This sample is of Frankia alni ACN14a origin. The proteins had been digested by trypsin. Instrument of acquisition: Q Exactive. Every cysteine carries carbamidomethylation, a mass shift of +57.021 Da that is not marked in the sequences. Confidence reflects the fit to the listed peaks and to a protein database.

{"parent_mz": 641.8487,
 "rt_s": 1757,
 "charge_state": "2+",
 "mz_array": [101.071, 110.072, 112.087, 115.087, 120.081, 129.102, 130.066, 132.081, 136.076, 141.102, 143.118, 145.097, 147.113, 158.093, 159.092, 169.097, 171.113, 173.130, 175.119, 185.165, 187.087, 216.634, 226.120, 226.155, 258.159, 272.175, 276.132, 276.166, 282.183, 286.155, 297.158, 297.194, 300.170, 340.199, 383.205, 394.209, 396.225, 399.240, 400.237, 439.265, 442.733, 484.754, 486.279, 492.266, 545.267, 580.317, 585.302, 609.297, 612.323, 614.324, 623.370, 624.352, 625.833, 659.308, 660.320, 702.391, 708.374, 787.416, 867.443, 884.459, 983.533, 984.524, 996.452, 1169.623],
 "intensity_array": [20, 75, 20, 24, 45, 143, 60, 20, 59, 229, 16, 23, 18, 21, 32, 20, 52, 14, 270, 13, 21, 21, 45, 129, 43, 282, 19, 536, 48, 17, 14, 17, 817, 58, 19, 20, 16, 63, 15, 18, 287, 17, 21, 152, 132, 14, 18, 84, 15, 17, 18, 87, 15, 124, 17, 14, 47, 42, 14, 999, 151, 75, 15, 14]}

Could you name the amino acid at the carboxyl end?
R (arginine).

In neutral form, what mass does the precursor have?
1281.683 Da, calculated as (m/z − 1.00728) × 2.

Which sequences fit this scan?
IWVPKNPGDTR [very strong, 99%]

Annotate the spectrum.
112.087 -> imm R-NH3, 158.093 -> y1-NH3, 159.092 -> imm W, 175.119 -> y1, 226.155 -> PK internal, 258.159 -> y2-H2O, 272.175 -> a2, 276.166 -> y2, 286.155 -> WV internal, 300.170 -> b2, 340.199 -> PKN internal, 383.205 -> WVP internal, 394.209 -> y7++, 399.240 -> b3, 439.265 -> VPKN internal, 442.733 -> y8++, 492.266 -> y9++, 545.267 -> y5, 585.302 -> y10++, 609.297 -> PKNPGD internal, 659.308 -> y6, 787.416 -> y7, 867.443 -> y8-NH3, 884.459 -> y8, 983.533 -> y9, 1169.623 -> y10